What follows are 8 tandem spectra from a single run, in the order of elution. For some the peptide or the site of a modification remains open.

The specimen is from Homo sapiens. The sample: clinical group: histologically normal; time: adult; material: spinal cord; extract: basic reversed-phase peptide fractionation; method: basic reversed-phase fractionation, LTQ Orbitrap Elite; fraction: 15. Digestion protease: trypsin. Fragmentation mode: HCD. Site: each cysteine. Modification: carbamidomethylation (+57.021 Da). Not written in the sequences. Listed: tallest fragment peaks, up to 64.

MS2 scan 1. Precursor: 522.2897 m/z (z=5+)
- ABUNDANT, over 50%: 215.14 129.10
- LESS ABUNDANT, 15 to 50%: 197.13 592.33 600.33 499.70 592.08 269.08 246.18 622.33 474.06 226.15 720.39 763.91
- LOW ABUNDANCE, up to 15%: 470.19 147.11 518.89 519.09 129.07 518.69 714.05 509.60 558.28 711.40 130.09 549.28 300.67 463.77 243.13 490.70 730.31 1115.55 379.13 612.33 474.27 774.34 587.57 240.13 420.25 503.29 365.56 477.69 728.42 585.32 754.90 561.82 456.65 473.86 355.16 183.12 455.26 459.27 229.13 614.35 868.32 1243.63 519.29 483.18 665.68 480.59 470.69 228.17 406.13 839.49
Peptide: EIPKKEEVKSPVKEEEKPQEVK (prob. 99%)
Intensity explained: 63%
Organism: Homo sapiens
Neutral mass: 2606.412 Da
Stretches of unproven order: E1-I2, P3-K4, K5-E7, V8-K9, P11-V12, P18-E20
Explained peaks:
a2: 215.14
y1-H2O: 129.10
int. PV: 197.13
y5: 600.33
y2: 246.18
y10(2+): 622.33
int. PK: 226.15
y12(2+): 720.39
y13(2+): 763.91
y1: 147.11
p-NH3(5+): 518.89
p-NH3(5+)+i: 519.09
p-H2O(5+): 518.69
y18(3+): 714.05
y13(3+): 509.60
y9(2+): 558.28
y6-NH3: 711.40
y1-NH3: 130.09
y9-H2O(2+): 549.28
y5(2+): 300.67
b2: 243.13
y9: 1115.55
int. PKKEE: 612.33
y6: 728.42
y15(3+): 585.32
y13-H2O(2+): 754.90
y20(5+): 473.86
int. PQE: 355.16
p-NH3(5+)+2i: 519.29
y12(3+): 480.59
y2-H2O: 228.17

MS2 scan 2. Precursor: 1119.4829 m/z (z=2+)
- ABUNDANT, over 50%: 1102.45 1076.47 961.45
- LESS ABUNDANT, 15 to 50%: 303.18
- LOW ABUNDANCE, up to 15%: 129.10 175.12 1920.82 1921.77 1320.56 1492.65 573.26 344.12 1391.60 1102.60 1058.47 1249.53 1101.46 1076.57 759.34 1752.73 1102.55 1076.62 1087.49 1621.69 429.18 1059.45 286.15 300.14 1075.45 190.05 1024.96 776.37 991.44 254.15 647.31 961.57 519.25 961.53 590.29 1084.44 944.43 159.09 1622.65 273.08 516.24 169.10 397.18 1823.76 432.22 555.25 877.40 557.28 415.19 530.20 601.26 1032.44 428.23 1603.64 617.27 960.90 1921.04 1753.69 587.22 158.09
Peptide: (ac)-M(ox)KPAMETAAEENTEQSQER (prob. 98%)
Intensity explained: 20%
Organism: Homo sapiens
Neutral mass: 2236.951 Da
Stretches of unproven order: T13-E14, Q17-E18
Explained peaks:
y1: 175.12
y17: 1920.82
y11: 1320.56
y13: 1492.65
y12: 1391.60
y10: 1249.53
b10-NH3: 1101.46
y15: 1752.73
p-CH4SO(2+): 1087.49
y14: 1621.69
int. PAME: 429.18
y2-H2O: 286.15
b2-H2O: 300.14
b1: 190.05
y18(2+): 1024.96
y8: 991.44
b2-CH4SO: 254.15
y5: 647.31
y4: 519.25
y16: 1823.76
y3: 432.22
y7: 877.40
int. PAMETA: 601.26
int. KPAM: 428.23
b5: 617.27
y1-NH3: 158.09

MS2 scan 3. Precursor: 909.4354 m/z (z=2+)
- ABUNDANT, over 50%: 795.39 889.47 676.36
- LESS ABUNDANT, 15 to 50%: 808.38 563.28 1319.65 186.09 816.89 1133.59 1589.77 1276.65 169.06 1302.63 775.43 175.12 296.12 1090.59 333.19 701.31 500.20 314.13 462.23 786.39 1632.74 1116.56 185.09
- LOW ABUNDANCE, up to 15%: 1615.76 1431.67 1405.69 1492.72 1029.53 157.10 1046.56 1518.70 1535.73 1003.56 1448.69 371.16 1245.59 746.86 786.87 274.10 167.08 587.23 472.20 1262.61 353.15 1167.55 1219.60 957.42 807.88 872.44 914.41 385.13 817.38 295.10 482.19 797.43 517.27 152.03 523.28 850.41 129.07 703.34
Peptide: GQPSEGESR(cit)NVLTESAR (prob. 90%); alternatively GQPSEGESRN(deam)VLTESAR (prob. 5%)
Intensity explained: 66%
Organism: Homo sapiens
Neutral mass: 1816.856 Da
Stretches of unproven order: G1-Q2, G6-E7, S15-A16
Explained peaks under the best match:
y8: 889.47
y6: 676.36
y15-NH3(2+): 808.38
y5: 563.28
y12: 1319.65
b2: 186.09
y15(2+): 816.89
y10: 1133.59
b2-NH3: 169.06
y12-NH3: 1302.63
y7: 775.43
y1: 175.12
int. PSE-H2O: 296.12
y3: 333.19
int. PSEGE: 500.20
int. PSE: 314.13
y4: 462.23
y10-NH3: 1116.56
int. PS: 185.09
y15-NH3: 1615.76
y13-NH3: 1431.67
y9-NH3: 1029.53
int. PS-CO: 157.10
y9: 1046.56
y14-NH3: 1518.70
y14: 1535.73
y13: 1448.69
int. PSEG: 371.16
int. SEG: 274.10
int. PS-H2O: 167.08
int. PSEGES: 587.23
b4-NH3: 353.15
y15-H2O(2+): 807.88
y8-NH3: 872.44
b5-NH3: 482.19

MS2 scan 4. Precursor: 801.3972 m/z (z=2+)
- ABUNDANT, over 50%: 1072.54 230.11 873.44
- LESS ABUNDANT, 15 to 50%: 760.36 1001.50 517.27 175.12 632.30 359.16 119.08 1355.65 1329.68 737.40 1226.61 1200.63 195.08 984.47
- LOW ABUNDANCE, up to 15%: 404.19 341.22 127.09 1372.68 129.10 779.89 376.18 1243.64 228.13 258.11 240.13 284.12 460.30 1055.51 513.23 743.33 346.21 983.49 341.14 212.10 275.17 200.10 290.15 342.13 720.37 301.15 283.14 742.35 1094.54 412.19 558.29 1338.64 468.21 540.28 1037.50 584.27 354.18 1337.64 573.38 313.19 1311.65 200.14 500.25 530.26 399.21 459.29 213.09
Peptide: TQEK(carb)AQLQDLNDR (prob. 99%)
Intensity explained: 71%
Organism: Homo sapiens
Neutral mass: 1600.780 Da
Stretches of unproven order: T1-Q2
Explained peaks:
y9: 1072.54
b2: 230.11
y7: 873.44
y6: 760.36
y8: 1001.50
y4: 517.27
y1: 175.12
y5: 632.30
b3: 359.16
y11-NH3: 1355.65
y10-NH3: 1226.61
y8-NH3: 984.47
y3: 404.19
y11: 1372.68
y10: 1243.64
int. LN: 228.13
int. QE: 258.11
y9-NH3: 1055.51
b4-NH3: 513.23
y6-NH3: 743.33
y8-H2O: 983.49
b3-H2O: 341.14
b2-H2O: 212.10
int. AQ: 200.10
y2: 290.15
b3-NH3: 342.13
int. EK(carb): 301.15
int. EK(carb)-H2O: 283.14
y6-H2O: 742.35
b5-NH3: 584.27
int. AQL: 313.19
int. LN-CO: 200.14
y4-NH3: 500.25
b4: 530.26
b2-NH3: 213.09

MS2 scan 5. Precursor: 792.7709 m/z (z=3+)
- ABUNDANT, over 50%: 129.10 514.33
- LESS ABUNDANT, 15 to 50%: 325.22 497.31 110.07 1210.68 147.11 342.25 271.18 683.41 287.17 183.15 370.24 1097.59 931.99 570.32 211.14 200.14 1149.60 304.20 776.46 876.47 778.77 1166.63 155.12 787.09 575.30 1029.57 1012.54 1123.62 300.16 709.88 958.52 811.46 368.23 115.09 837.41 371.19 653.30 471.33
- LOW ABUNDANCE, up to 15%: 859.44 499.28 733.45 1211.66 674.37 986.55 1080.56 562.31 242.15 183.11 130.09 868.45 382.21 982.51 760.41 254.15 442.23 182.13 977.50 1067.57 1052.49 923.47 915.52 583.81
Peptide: KAAVEALQSQALHATSQQPLR(cit)K (prob. 98%)
Intensity explained: 74%
Organism: Homo sapiens
Neutral mass: 2375.291 Da
Stretches of unproven order: K1-A2, S9-A11, S16-Q18, P19-L20
Explained peaks:
y1-H2O: 129.10
y4: 514.33
y4-NH3: 497.31
imm(H): 110.07
b12: 1210.68
y1: 147.11
a4: 342.25
b3: 271.18
b7: 683.41
y2-NH3: 287.17
int. PL-CO: 183.15
b4: 370.24
b11: 1097.59
b18(2+): 931.99
b6: 570.32
int. PL: 211.14
b2: 200.14
y10-NH3: 1149.60
y2: 304.20
y10: 1166.63
p-NH3(3+): 787.09
y10-NH3(2+): 575.30
y9: 1029.57
y9-NH3: 1012.54
int. AVE: 300.16
b14(2+): 709.88
y8: 958.52
b8: 811.46
int. PLR(cit): 368.23
int. AAVE: 371.19
b17-NH3(2+): 859.44
b5: 499.28
b13(2+): 674.37
b11-NH3: 1080.56
int. LQ: 242.15
b2-NH3: 183.11
y1-NH3: 130.09
b15(2+): 760.41
b3-NH3: 254.15
int. EALQ: 442.23
b2-H2O: 182.13
b18-NH3(2+): 923.47
y10(2+): 583.81

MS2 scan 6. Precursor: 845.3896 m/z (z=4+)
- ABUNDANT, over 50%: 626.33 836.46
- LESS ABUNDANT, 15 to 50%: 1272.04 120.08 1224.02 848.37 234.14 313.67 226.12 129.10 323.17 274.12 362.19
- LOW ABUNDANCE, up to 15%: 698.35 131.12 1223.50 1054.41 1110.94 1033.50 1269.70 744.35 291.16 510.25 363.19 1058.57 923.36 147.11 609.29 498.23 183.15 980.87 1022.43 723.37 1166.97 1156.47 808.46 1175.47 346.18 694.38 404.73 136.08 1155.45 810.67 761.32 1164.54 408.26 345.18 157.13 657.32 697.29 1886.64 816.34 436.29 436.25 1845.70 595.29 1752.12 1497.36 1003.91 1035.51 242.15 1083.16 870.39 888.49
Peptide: KPTQGNPLPPQIFN(deam)GDRYCGDYDSFFESK (prob. 99%)
Intensity explained: 68%
Organism: Homo sapiens
Neutral mass: 3377.529 Da
Stretches of unproven order: K1-N6, P10-Q11, G15-D21, Y22-D23
Explained peaks:
b6: 626.33
b8: 836.46
y21(2+): 1272.04
imm(F): 120.08
y21(3+): 848.37
y2: 234.14
b6(2+): 313.67
int. PQ: 226.12
y1-H2O: 129.10
int. PPQ: 323.17
b7(2+): 362.19
int. PPQIFN(deam): 698.35
y20(2+): 1223.50
y17(2+): 1054.41
y18(2+): 1110.94
y6: 744.35
y4: 510.25
y3: 363.19
y15(2+): 923.36
y1: 147.11
b6-NH3: 609.29
int. PTQGN: 498.23
y16(2+): 980.87
y8: 1022.43
b7: 723.37
a8: 808.46
imm(Y): 136.08
y3-H2O: 345.18
y5: 657.32
int. LPPQ: 436.25
y15: 1845.70
int. QI: 242.15

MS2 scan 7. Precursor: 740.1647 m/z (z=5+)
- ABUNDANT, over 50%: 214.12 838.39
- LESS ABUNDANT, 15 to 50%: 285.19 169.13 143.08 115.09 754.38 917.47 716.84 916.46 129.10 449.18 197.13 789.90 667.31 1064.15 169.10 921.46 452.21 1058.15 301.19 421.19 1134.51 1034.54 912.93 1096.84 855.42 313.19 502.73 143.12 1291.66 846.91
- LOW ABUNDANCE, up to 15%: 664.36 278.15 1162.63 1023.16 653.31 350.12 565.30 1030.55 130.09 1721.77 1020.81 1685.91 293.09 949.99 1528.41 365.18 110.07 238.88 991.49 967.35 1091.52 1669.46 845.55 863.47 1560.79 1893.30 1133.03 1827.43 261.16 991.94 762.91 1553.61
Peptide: AAAVPVEFQEHHLSEVQN(deam)MASEEKLEQVLSSMK (prob. 70%); alternatively AAAVPVEFQ(deam)EHHLSEVQNMASEEKLEQVLSSMK (prob. 5%); alternatively AAAVPVEFQEHHLSEVQ(deam)NMASEEKLEQVLSSMK (prob. 5%); alternatively AAAVPVEFQEHHLSEVQNMASEEKLEQVLSSMK with an M+1 precursor (prob. 5%)
Organism: Homo sapiens
Neutral mass: 3695.787 Da
Explained peaks under the best match:
b3: 214.12
a4: 285.19
b2: 143.08
a2: 115.09
y13(2+): 754.38
y1-H2O: 129.10
y14(2+): 789.90
y8: 921.46
y4: 452.21
y20(2+): 1134.51
y9: 1034.54
y16(2+): 912.93
y15(2+): 855.42
b4: 313.19
y11: 1291.66
y15-NH3(2+): 846.91
y6: 664.36
y2: 278.15
y10: 1162.63
y5: 565.30
y1-NH3: 130.09
y3: 365.18
imm(H): 110.07
y14-H2O: 1560.79

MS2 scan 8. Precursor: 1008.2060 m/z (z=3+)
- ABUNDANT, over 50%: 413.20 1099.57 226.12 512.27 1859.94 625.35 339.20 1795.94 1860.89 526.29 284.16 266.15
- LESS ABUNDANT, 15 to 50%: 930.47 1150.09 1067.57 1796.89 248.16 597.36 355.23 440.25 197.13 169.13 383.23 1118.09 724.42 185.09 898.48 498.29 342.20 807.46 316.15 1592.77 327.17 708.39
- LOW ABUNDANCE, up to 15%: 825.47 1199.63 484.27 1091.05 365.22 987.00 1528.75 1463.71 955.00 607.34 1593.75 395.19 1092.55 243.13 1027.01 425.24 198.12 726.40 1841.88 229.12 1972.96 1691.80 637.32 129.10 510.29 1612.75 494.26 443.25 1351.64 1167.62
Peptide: VPSVEIVTPQLPAVEIEEGRLEM(ox)IETK (prob. 99%)
Intensity explained: 83%
Organism: Homo sapiens
Neutral mass: 3021.596 Da
Stretches of unproven order: V1-P2, P9-L11, P12-V14, E15-E22, M23-E25, T26-K27
Explained peaks:
int. PSVE: 413.20
y19(2+): 1099.57
int. PQ: 226.12
b5: 512.27
y16: 1859.94
b6: 625.35
int. PQL: 339.20
y16-CH4SO: 1795.94
int. PSVEI: 526.29
b3: 284.16
b3-H2O: 266.15
y16(2+): 930.47
y20(2+): 1150.09
y19-CH4SO(2+): 1067.57
y2: 248.16
a6: 597.36
a4: 355.23
int. TPQL: 440.25
b2: 197.13
a2: 169.13
b4: 383.23
y20-CH4SO(2+): 1118.09
b7: 724.42
int. PS: 185.09
y16-CH4SO(2+): 898.48
int. VEI: 342.20
b8-H2O: 807.46
int. SVE: 316.15
y13: 1592.77
int. TPQ: 327.17
b8: 825.47
y21(2+): 1199.63
a5: 484.27
y19-NH3(2+): 1091.05
b4-H2O: 365.22
b6-H2O: 607.34
int. EI: 243.13
int. PQ-CO: 198.12
int. VE: 229.12
y5: 637.32
y1-H2O: 129.10
int. PAVEI: 510.29
b5-H2O: 494.26
int. EIVT: 443.25